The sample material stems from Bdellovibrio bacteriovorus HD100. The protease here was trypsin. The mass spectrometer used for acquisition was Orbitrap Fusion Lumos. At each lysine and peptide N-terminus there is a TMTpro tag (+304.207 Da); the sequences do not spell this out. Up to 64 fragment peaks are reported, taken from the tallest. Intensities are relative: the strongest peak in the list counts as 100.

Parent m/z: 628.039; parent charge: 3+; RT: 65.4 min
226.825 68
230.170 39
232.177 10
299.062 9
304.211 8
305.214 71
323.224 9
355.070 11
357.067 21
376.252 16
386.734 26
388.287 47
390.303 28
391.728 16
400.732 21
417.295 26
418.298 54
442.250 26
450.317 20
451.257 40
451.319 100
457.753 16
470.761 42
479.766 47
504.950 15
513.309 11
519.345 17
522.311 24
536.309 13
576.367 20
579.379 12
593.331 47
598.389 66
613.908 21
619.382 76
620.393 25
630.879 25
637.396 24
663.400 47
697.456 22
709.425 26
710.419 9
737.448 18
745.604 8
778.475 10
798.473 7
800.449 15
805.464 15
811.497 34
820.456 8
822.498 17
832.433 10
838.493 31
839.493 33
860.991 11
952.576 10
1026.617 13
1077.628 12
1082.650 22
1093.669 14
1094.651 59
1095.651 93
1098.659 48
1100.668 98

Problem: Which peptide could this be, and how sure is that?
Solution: ALSSHTGINVFK
Match probability: 99%

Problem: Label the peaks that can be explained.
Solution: 305.214 = whole tag; 376.252 = b1; 391.728 = b5-H2O^2; 400.732 = b5^2; 442.250 = b6-H2O^2; 451.257 = b6^2; 451.319 = y1; 470.761 = b7-H2O^2; 479.766 = b7^2; 536.309 = b8^2; 576.367 = b3; 593.331 = b9^2; 598.389 = y2; 663.400 = b4; 697.456 = y3; 811.497 = y4; 1082.650 = y7